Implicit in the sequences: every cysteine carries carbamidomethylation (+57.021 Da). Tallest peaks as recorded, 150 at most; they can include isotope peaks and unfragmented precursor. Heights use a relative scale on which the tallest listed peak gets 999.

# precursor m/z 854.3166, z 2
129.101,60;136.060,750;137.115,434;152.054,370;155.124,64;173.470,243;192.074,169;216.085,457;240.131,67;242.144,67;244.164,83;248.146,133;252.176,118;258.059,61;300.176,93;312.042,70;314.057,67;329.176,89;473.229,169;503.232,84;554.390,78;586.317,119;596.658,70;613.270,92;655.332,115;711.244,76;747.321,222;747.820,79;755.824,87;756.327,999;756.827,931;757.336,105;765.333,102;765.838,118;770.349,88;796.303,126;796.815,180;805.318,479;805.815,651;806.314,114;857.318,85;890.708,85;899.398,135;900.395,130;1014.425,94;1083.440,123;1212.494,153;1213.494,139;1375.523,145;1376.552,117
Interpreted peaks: y2 +GR[+10.0083] 242.14 | y3 +S 329.18 | y5 +GS 473.23 | y6 +L 586.32 | b2 +K[+8.0142]Y 300.18 | b5 +ES[+79.9663]D 711.24 | y7-H3PO4 655.33 | y8-H3PO4 770.35 | y9-H3PO4 899.40 | y10-H3PO4 1014.43 | b5-H3PO4 613.27 | b7-H3PO4 857.32 | precursor-H3PO4(2+) 805.32 | precursor-H3PO4(2+) M+1 805.82 | precursor-H3PO4(2+) M+2 806.31 | y9-H3PO4 M+1 900.40
ID: K[+8.0142]YES[+79.9663]DEDS[+79.9663]LGSSGR[+10.0083]
Chance of being right: 98%
Not ruled out: n/a
Modified residues: a heavy SILAC label on K1, phosphorylation on S4, phosphorylation on S8 and a heavy SILAC label on R14
Chemical formula: C49[13C]12H98N12[15N]6O34P2
Mass error: -0.4 ppm
Intensity explained: 27%
Bonds covered: 6 of 13
Observed mass: 1706.619 Da

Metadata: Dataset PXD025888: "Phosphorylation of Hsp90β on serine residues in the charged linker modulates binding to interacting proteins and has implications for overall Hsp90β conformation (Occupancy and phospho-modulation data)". Biological source: Homo sapiens. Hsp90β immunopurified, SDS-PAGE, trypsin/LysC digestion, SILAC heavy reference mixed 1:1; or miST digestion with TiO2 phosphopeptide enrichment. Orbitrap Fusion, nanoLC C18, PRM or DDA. Acquired on Orbitrap Fusion.